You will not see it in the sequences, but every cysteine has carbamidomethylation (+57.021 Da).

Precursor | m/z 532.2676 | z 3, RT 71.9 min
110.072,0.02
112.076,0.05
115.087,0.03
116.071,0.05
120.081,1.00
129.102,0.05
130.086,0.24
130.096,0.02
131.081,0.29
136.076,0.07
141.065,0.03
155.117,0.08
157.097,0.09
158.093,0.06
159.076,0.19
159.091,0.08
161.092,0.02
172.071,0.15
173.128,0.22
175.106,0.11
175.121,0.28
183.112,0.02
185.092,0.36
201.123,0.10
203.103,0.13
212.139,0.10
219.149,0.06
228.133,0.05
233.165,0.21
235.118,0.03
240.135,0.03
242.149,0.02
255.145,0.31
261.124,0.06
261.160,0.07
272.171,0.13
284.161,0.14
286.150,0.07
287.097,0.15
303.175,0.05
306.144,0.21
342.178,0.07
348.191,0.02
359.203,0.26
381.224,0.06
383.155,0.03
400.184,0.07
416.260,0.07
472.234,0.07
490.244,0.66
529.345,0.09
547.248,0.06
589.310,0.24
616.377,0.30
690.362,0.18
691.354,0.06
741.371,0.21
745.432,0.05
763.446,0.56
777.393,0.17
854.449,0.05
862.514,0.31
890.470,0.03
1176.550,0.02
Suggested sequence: SAFINGDLSTVMSPR - 99%
Formula: C68H111N19O23S; Calculated monoisotopic mass: 1593.7821 Da; Precursor mass error: -0.7 ppm; Measured neutral mass: 1593.781 Da; Stretches of unproven order: S1-A2, N5-D7
Fragment assignments: 120.081 immonium F | 131.081 a2 | 141.065 b2-H2O | 157.097 internal SP-CO | 158.093 y1-NH3 | 159.076 b2 | 172.071 internal NG | 173.128 internal LS-CO | 175.121 y1 | 183.112 internal LS-H2O | 185.092 internal SP | 201.123 internal LS | 228.133 internal IN | 233.165 internal FI-CO | 255.145 y2-NH3 | 261.160 internal FI | 272.171 y2 | 286.150 y5-H2O(2+) | 287.097 internal NGD | 306.144 b3 | 342.178 y3-NH3 | 359.203 y3 | 400.184 internal INGD | 472.234 y4-H2O | 490.244 y4 | 589.310 y5 | 690.362 y6 | 777.393 y7 | 890.470 y8 | 1176.550 y11

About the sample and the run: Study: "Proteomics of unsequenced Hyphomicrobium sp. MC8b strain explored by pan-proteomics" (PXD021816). The sample originates from Hyphomicrobium sp. MC8b. The sample: strain: MC8b; material: cells; medium: mineral minimal medium; time: exponential phase; genome: PRJEB40967. Digest: trypsin. Spectra were acquired on Q Exactive HF.